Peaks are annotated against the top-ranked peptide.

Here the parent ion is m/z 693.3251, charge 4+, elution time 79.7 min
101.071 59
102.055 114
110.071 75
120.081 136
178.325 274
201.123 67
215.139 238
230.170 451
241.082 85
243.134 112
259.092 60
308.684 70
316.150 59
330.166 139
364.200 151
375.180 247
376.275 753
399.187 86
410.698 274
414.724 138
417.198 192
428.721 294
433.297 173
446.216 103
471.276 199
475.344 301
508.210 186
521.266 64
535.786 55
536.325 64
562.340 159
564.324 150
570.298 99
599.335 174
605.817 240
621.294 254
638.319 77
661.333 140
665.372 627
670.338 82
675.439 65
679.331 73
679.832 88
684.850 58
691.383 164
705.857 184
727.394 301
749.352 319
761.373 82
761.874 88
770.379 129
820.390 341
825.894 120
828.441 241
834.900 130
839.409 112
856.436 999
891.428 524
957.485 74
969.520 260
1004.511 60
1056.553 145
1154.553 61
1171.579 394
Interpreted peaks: 101.07 = immonium Q, 102.06 = immonium E, 110.07 = immonium H, 230.17 = intact tag, 376.28 = y1, 414.72 = y5²⁺, 433.30 = y2, 508.21 = b2, 535.79 = y7²⁺, 562.34 = y3, 570.30 = y8-H3PO4²⁺, 605.82 = y9-H3PO4²⁺, 621.29 = b3, 670.34 = y10-H3PO4²⁺, 691.38 = y4, 705.86 = y11-H3PO4²⁺, 749.35 = b4, 770.38 = y12-H3PO4²⁺, 820.39 = b5, 828.44 = y5, 834.90 = y13-H3PO4²⁺, 891.43 = b6, 957.49 = y6, 1004.51 = b7
Best candidate: (tmt)-C(mmts)ELQAALEEAEAS(ph)LEHEEGK(tmt) - low, 50%; (tmt)-C(mmts)EIQAALEEAEAS(ph)LEHEEGK(tmt) - low, 50%
Observed mass: 2769.271 Da

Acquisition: Taxon: Mus musculus. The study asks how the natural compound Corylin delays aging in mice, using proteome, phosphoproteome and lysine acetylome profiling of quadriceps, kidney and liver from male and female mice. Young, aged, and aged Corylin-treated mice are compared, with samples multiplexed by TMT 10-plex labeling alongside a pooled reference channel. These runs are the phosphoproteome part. Experimental condition: strain: C57BL/6J; material: quadriceps muscle; extract: TiO2 phosphopeptide enrichment (acetyl-lysine flow-through); sex: male; mixed groups: young, aged, aged + Corylin, pooled reference. The peptides come from proteins digested with trypsin. MS/MS acquired on Orbitrap Fusion Lumos.